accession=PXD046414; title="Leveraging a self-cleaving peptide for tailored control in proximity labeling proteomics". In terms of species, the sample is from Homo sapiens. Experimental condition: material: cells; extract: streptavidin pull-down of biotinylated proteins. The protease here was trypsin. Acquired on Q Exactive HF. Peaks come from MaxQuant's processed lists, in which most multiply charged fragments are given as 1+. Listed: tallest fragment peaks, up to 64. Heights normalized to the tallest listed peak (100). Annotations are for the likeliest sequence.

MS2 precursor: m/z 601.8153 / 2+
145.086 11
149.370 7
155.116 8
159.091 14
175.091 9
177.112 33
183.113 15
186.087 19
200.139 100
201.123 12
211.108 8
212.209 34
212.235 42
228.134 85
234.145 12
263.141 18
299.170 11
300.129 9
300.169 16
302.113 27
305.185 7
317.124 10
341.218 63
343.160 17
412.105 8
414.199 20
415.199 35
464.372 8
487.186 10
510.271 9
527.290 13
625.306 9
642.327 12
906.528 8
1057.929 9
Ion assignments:
- imm W, 159.091
- NA internal, 186.087
- a2, 200.139
- b2-NH3, 211.108
- b2, 228.134
- y2, 263.141
- INA internal, 299.170
- IW internal, 300.169
- WD internal, 302.113
- b3, 341.218
- DIN internal, 343.160
- DINA internal, 414.199
- IWD internal, 415.199
- b4-NH3, 510.271
- b4, 527.290
- b5-NH3, 625.306
- b5, 642.327
Candidates, best first:
  NLIWDINAML, probability 0.99
PTMs: none
Chemical formula: C55H87N13O15S
Precursor mass error: -0.4 ppm
Matched intensity: 65%
Bonds covered: 5 of 9
Protein: Mediator of RNA polymerase II transcription subunit 30 (MED30, Q96HR3)
Residues: 165-174
Protein's organism: Homo sapiens
Cleavage: one end was not made by the enzyme
Residues the ladder does not order: N1-L2, I6-A8, M9-L10